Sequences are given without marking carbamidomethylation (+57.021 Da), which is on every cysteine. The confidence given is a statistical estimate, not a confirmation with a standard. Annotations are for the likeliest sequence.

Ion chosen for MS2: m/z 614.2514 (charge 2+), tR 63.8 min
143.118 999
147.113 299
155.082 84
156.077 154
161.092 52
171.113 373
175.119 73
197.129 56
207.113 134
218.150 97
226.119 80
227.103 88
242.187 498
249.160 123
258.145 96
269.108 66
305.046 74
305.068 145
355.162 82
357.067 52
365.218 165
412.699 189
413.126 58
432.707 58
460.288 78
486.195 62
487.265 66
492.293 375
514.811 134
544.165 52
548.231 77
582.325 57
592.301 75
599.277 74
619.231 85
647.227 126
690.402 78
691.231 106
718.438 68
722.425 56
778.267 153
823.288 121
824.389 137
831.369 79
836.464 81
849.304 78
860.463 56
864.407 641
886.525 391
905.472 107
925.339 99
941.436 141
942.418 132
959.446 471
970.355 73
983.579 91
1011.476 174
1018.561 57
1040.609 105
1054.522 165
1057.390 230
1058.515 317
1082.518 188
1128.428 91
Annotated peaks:
y4: 548.231
y6: 823.288
y7: 970.355
y8: 1057.390
y9: 1128.428
b2: 171.113
b3: 258.145
a2: 143.118
int. CDH: 413.126
int. CDHM: 544.165
Peptide: VASFCDHMFN
Certainty: favoured, 80%
Other contenders: none in contention
Precursor neutral mass: 1226.488 Da

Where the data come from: The sample is from Mus musculus. Sample conditions: material: cerebrospinal fluid. The protease used was trypsin. Recorded with HCD fragmentation (instrument: Q Exactive HF).